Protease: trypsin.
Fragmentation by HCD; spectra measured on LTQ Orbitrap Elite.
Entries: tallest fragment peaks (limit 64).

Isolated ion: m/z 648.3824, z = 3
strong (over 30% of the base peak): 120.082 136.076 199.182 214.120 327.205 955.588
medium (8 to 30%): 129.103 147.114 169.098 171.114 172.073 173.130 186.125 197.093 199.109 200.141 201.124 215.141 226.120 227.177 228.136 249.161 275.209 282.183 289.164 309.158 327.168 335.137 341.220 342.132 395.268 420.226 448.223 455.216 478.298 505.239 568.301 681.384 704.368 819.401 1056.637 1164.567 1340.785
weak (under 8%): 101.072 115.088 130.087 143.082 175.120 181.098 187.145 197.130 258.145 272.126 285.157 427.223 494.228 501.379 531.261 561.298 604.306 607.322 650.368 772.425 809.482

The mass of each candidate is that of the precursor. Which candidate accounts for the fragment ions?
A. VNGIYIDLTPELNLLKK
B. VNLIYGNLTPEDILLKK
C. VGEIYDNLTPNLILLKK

B - VNLIYGNLTPEDILLKK.

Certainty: 99%
Peak annotations:
| m/z | ion |
|---|---|
| 214.120 | b2 |
| 955.588 | y8 |
| 136.076 | imm. Y |
| 327.205 | b3 |
| 129.103 | y1-18 |
| 335.137 | internal YGN |
| 1056.637 | y9 |
| 197.093 | b2-17 |
| 147.114 | y1 |
| 342.132 | internal PED |
| 568.301 | internal PEDIL |
| 478.298 | y8(2+) |
| 455.216 | internal PEDI |
| 186.125 | a2 |
| 448.223 | internal IYGN |
| 341.220 | internal NLI |
| 1340.785 | y12 |
| 681.384 | internal PEDILL |
| 275.209 | y2 |
| 501.379 | y4 |
| 130.087 | y1-17 |
| 285.157 | internal GNL |